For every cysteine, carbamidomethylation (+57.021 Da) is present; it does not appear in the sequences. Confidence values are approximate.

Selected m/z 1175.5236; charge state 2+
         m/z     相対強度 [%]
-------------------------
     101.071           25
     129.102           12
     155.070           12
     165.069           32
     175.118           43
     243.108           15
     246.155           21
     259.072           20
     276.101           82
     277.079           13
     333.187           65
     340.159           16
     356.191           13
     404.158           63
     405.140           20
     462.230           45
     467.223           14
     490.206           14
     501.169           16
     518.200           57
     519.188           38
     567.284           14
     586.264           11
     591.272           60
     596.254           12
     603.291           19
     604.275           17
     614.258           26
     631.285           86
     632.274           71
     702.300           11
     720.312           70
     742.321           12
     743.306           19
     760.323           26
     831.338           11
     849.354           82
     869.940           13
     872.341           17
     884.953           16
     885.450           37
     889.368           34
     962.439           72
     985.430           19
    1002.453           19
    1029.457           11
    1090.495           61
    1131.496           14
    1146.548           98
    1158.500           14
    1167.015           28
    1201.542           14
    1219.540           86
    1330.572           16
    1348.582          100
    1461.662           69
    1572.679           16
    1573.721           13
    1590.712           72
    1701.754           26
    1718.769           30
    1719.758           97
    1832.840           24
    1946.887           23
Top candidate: M[Oxidation]QQNIQ[Deamidated]ELEEQLEEEESAR 95%
Elemental formula: C94H152N26O42S
Calculated monoisotopic mass: 2349.0278 Da
Mass error: +2.1 ppm
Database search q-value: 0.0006
Organism: Homo sapiens
Measured neutral mass: 2349.033 Da
Order not fixed by the main ion series: M1-Q2
Assignments: 101.07 [imm(Q)], 175.12 [y1], 243.11 [internal QN], 246.16 [y2], 259.07 [b2-17], 276.10 [b2], 333.19 [y3], 340.16 [b3-64], 356.19 [internal QNI], 404.16 [b3], 462.23 [y4], 490.21 [a4], 501.17 [b4-17], 518.20 [b4], 567.28 [b5-64], 591.27 [y5], 603.29 [a5], 614.26 [b5-17], 631.29 [b5], 702.30 [y6-18], 720.31 [y6], 742.32 [b6-18], 743.31 [b6-17], 760.32 [b6], 831.34 [y7-18], 849.35 [y7], 872.34 [b7-17], 889.37 [b7], 962.44 [y8], 985.43 [b8-17], 1002.45 [b8], 1029.46 [y17-17^2], 1090.50 [y9], 1131.50 [b9], 1167.02 [precursor-17^2], 1219.54 [y10], 1330.57 [y11-18], 1348.58 [y11], 1461.66 [y12], 1590.71 [y13], 1701.75 [y14-18], 1719.76 [y14], 1832.84 [y15], 1946.89 [y16]

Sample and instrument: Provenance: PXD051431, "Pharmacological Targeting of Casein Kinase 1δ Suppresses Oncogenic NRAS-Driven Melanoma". Taxon: Homo sapiens. Experimental condition: material: cells; treatment: bait: FLAG-S-USP46; extract: tandem affinity purification (anti-FLAG then S-protein). Protein digestion was performed with trypsin. Fragmentation was carried out by HCD, with Q Exactive as the instrument.